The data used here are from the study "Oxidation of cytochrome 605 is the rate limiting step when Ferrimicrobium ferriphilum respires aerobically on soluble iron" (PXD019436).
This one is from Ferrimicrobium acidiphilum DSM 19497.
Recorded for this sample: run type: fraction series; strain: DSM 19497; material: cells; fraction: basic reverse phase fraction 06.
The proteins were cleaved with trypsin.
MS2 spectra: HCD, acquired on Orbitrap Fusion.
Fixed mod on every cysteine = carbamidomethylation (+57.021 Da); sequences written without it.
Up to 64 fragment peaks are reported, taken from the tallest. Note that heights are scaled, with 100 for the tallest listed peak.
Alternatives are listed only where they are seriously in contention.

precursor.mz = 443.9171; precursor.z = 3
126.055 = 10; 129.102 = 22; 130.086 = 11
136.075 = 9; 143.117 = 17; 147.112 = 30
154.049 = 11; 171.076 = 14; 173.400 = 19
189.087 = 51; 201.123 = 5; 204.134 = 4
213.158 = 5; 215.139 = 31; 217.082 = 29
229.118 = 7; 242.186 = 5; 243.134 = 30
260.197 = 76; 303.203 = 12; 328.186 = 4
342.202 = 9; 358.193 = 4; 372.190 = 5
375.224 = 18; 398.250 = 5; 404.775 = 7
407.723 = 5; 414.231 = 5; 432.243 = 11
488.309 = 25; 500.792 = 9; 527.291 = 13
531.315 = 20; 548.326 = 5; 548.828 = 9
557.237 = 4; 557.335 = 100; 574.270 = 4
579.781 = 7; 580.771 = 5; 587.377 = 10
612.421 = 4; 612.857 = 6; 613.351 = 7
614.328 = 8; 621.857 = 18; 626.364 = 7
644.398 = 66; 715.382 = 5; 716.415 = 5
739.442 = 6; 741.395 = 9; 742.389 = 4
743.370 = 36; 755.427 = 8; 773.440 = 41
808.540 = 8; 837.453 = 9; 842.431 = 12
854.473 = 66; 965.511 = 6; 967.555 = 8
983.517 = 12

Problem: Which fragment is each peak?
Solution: 129.102 is y1-H2O | 130.086 is y1-NH3 | 147.112 is y1 | 189.087 is a2 | 201.123 is EV-CO internal | 213.158 is VI internal | 217.082 is b2 | 229.118 is EV internal | 242.186 is y2-H2O | 260.197 is y2 | 328.186 is VID internal | 342.202 is EVI internal | 358.193 is y3-NH3 | 372.190 is b6²⁺ | 375.224 is y3 | 398.250 is LRQ internal | 414.231 is y7-NH3²⁺ | 488.309 is y4 | 500.792 is y8²⁺ | 527.291 is ELRQ internal | 548.326 is y9-H2O²⁺ | 548.828 is y9-NH3²⁺ | 557.335 is y9²⁺ | 587.377 is y5 | 612.857 is y10-H2O²⁺ | 613.351 is y10-NH3²⁺ | 614.328 is b5 | 621.857 is y10²⁺ | 716.415 is y6 | 743.370 is b6 | 842.431 is b7

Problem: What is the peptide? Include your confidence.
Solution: SELRQEVIDLK - 99%
Likely also present: LEIDKVGI (2+, m/z 443.77): 243.134 is b2 | 531.315 is y5 | 644.398 is y6 | 755.427 is b7 | 773.440 is y7